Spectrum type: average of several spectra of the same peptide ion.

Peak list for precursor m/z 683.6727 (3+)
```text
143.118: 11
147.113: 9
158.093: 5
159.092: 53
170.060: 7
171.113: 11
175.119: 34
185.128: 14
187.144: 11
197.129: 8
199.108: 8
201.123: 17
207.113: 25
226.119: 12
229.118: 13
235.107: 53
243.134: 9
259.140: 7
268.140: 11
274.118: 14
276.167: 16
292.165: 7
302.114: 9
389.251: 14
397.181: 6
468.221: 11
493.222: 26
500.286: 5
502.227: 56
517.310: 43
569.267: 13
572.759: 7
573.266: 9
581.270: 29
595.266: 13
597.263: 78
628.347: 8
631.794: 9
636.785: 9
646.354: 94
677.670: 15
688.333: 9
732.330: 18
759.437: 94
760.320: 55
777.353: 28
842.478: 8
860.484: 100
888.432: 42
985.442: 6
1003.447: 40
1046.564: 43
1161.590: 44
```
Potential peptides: {"Q(pyro)REAEYKDWTIEQITR": 0.99}
Calculated monoisotopic mass: 2047.9963 Da
Backbone bonds with an ion: 14 of 15
Protein: Tryptophanase (tnaA, P0A853)
Residues whose order the peaks leave open: Q1-R2
Assignments: y_1-NH3 158.093; immonium W 159.092; y_1 175.119; internal IE 243.134; y_2-NH3 259.140; b_2 268.140; internal DW-CO 274.118; y_2 276.167; internal YK 292.165; internal DW 302.114; y_3 389.251; b_3 397.181; b_4 468.221; b_8-H2O 2+ 493.222; y_4-NH3 500.286; b_8 2+ 502.227; y_4 517.310; a_5 569.267; b_9 2+ 595.266; b_5 597.263; y_5-H2O 628.347; b_10-H2O 2+ 636.785; y_5 646.354; precursor-H2O 3+ 677.670; a_6 732.330; y_6 759.437; b_6 760.320; y_7-H2O 842.478; y_7 860.484; b_8-H2O 985.442; b_8 1003.447; y_8 1046.564; y_9 1161.590

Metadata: Organism(s): Escherichia coli. Fragmentation | HCD.